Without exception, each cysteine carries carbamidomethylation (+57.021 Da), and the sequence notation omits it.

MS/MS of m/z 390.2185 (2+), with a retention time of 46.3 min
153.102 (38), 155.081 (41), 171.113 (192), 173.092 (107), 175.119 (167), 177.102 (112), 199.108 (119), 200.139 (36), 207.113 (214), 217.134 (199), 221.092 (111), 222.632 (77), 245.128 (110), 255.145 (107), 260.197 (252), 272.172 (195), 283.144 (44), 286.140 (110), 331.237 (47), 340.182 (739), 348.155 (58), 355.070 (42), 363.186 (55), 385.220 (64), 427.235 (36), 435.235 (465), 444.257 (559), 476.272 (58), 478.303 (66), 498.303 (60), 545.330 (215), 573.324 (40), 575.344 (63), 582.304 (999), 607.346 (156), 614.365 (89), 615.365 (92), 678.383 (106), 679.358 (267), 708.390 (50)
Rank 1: TAEFALK
Posterior probability: 90%
Mods: none; Calculated monoisotopic mass: 778.4225 Da; Error: -0.1 ppm; Intensity explained: 12%; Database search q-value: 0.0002
Matched peaks:
260.197: y2 +LK
331.237: y3 +A
478.303: y4 +F
607.346: y5 +E
678.383: y6 +A
173.092: b2 +TA
155.081: b2-18

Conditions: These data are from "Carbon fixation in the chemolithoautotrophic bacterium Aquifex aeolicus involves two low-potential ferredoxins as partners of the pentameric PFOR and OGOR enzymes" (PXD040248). Species: Aquifex aeolicus. Recorded for this sample: strain: VF5; material: cells; medium: SME mineral medium with thiosulfate under H2/CO2; time: late exponential phase; extract: total protein extract (5% SDS), S-Trap digestion. Enzyme: trypsin. MS instrument: Q Exactive | fragmentation: HCD.